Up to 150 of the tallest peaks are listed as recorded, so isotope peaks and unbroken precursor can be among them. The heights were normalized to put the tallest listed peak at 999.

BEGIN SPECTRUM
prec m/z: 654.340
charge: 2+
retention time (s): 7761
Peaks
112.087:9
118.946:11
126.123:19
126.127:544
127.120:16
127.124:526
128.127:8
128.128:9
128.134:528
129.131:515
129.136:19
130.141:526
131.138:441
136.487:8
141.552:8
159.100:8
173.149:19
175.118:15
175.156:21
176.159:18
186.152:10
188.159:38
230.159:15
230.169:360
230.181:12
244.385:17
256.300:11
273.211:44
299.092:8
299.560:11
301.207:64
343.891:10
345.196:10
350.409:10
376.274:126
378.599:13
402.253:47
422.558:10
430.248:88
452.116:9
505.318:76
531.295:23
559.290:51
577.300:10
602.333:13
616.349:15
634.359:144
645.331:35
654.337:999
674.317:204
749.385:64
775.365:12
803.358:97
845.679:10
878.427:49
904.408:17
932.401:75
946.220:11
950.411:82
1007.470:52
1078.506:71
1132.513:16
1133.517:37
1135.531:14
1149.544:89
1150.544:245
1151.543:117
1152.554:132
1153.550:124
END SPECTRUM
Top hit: (tmt)-AEEDEEK(tmt), confident, 99%
Modified residues: a TMT 6/10/11-plex tag on the N-terminus and a TMT 6/10/11-plex tag on K7
Chemical formula: C49[13C]8H92N10[15N]2O22
Monoisotopic mass: 1306.6658 Da
Explained intensity: 82%
Cleavages seen: 6 of 6
Taxon: Chlamydomonas reinhardtii
Peak labels: 376.27 y1+ | 505.32 y2+ | 634.36 y3+ | 749.39 y4+ | 878.43 y5+ | 1007.47 y6+ | 301.21 b1+ | 430.25 b2+ | 559.29 b3+ | 674.32 b4+ | 803.36 b5+ | 932.40 b6+ | 616.35 y3-H2O+ | 273.21 a1+ | 402.25 a2+ | 531.30 a3+ | 775.37 a5+ | 904.41 a6+ | 645.33 parent-H2O++ | 654.34 parent++ | 230.17 cleaved tag | 126.12 reporter | 126.13 reporter | 127.12 reporter | 127.12 reporter | 128.13 reporter | 128.13 reporter | 128.13 reporter | 129.13 reporter | 129.14 reporter | 130.14 reporter | 131.14 reporter

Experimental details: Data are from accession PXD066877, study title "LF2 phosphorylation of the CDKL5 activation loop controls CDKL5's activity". The biological source of the sample is Chlamydomonas reinhardtii. Sample conditions: method: TMT 6-plex, Q Exactive Plus. Proteins were subjected to digestion with trypsin. Fragmentation mode: HCD.